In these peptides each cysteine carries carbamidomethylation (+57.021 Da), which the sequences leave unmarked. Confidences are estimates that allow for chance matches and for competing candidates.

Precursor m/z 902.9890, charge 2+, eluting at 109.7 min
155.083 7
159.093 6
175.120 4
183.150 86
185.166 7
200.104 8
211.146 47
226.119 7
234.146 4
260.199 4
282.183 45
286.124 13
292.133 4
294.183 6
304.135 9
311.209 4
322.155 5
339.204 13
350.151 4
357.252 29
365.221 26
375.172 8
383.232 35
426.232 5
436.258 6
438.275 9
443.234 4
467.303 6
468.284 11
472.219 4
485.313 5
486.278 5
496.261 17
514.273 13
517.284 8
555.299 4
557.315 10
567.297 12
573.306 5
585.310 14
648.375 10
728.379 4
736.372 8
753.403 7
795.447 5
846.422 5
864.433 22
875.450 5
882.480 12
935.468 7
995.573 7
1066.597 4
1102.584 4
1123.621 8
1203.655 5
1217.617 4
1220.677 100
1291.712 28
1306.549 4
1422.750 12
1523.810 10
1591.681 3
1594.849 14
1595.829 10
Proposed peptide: PIATMAPGALSFYQPLK
Confidence in the match: 99%
PTMs: none
Calculated monoisotopic mass: 1803.9593 Da
Bonds covered: 14 of 16
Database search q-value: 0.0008
Peptide ends: one end was not made by the enzyme
Residues whose order the peaks leave open: P1-I2, L16-K17
Peak labels: internal PG at 155.083, a2 at 183.150, b2 at 211.146, internal QP at 226.119, y2 at 260.199, b3 at 282.183, internal ATM-H2O at 286.124, internal YQ at 292.133, internal ATM at 304.135, internal QPL at 339.204, y3 at 357.252, b4-H2O at 365.221, internal ATMA at 375.172, b4 at 383.232, y4-H2O at 467.303, y4-NH3 at 468.284, y4 at 485.313, a5 at 486.278, b5-H2O at 496.261, b5 at 514.273, a6 at 557.315, b6-H2O at 567.297, internal PGALSF at 573.306, b6 at 585.310, y5 at 648.375, y14-H2O^2 at 753.403, y6 at 795.447, y7 at 882.480, y8 at 995.573, y9 at 1066.597, y10 at 1123.621, y11-NH3 at 1203.655, y11 at 1220.677, y12 at 1291.712, y13 at 1422.750, y14 at 1523.810, y15 at 1594.849

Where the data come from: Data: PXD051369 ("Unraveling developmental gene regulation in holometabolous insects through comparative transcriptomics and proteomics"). The sample was taken from Bombyx mori. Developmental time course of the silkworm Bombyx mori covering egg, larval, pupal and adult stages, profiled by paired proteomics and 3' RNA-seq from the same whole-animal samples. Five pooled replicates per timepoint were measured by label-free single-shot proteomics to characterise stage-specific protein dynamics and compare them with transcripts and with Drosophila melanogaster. Sample details: material: whole animal; time: egg, freshly laid (white); stage: egg. Digestion was done with trypsin. MS/MS on Orbitrap Exploris 480, fragmentation by HCD.